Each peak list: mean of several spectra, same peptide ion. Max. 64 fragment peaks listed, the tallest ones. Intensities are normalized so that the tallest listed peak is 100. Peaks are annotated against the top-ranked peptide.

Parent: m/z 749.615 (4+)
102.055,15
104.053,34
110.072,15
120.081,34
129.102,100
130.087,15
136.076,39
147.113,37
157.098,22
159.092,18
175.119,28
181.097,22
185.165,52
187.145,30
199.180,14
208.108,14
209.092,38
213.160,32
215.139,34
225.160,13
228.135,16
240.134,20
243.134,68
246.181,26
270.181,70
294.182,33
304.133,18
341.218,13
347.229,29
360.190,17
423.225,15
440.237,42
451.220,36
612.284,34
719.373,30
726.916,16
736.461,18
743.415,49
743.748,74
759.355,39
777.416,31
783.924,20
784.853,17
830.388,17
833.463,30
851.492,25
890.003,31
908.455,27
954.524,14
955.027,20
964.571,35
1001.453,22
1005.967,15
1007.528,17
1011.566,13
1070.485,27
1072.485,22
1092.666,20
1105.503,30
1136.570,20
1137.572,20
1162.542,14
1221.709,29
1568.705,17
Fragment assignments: 102.055 imm. E; 104.053 imm. M; 110.072 imm. H; 120.081 imm. F; 175.119 y1; 185.165 a2; 213.160 b2; 304.133 internal AMT; 440.237 y4; 612.284 y6; 759.355 y7; 784.853 y15++; 830.388 y8; 1001.453 y10; 1072.485 y11; 1568.705 y15
Leading candidate: VIVAMTLEEAEAAVHDMLAGNAFGDAGHR (confidence 0.90)
Modified residues: none
Chemical formula: C128H203N37O42S2
Theoretical neutral mass: 2994.4328 Da
Explained intensity: 24%
Cleavages seen: 9 of 28
Protein: Phosphoribosylamine--glycine ligase (purD, P15640)
Residues the ladder does not order: V1-I2, V3-V14, H15-L18, G20-N21, G24-D25, A26-H28

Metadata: Sample organism: Escherichia coli. These are HCD spectra.